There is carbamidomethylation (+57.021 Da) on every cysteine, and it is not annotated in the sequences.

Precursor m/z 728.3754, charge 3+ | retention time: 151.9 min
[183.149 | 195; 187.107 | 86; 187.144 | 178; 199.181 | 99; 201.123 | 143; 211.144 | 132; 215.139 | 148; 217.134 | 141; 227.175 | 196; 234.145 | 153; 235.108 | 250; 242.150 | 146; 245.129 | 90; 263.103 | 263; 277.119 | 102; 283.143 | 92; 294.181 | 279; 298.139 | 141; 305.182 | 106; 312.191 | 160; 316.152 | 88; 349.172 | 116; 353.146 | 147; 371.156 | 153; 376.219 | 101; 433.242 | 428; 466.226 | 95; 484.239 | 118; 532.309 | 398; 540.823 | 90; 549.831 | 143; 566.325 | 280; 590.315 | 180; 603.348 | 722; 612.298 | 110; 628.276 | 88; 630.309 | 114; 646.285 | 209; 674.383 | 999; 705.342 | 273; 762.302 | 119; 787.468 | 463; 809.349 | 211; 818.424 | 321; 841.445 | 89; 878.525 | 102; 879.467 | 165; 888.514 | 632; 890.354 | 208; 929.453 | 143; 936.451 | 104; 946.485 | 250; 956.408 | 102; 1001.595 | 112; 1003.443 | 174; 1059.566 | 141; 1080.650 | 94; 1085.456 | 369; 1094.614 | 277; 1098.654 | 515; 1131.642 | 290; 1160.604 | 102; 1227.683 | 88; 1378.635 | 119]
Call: VSQ(+0.98)MAQYFEPLTLAAVGAASK (secure)
Mods: deamidation on Q3 | Theoretical neutral mass: 2182.0980 Da | Bonds covered: 16 of 20 | Order taken from the database: V1-S2, M4-Q6, S20-K21
Peak annotations:
  234.15 y2
  305.18 y3
  376.22 y4
  433.24 y5
  532.31 y6
  603.35 y7
  674.38 y8
  787.47 y9
  888.51 y10
  1001.60 y11
  1098.65 y12
  549.83 y12++
  1227.68 y13
  187.11 b2
  316.15 b3
  646.29 b6
  809.35 b7
  956.41 b8
  1085.46 b9
  1080.65 y12-H2O
  540.82 y12-H2O++
  298.14 b3-H2O
  628.28 b6-H2O
  1378.64 b12-H2O
  183.15 PL-CO internal
  187.14 LT-CO internal
  211.14 PL internal
  215.14 LT internal
  242.15 AAV internal
  277.12 FE internal
  294.18 PLT-H2O internal
  312.19 PLT internal

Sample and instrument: The sample was prepared from Homo sapiens. Sample details: run type: fraction series; material: cell lysate tryptic digest; method: 2D SCX-RP UHPLC-MS/MS, long gradients; fraction: SCX 20 mM salt step. Digestion protease: trypsin. Which fragmentation method? HCD.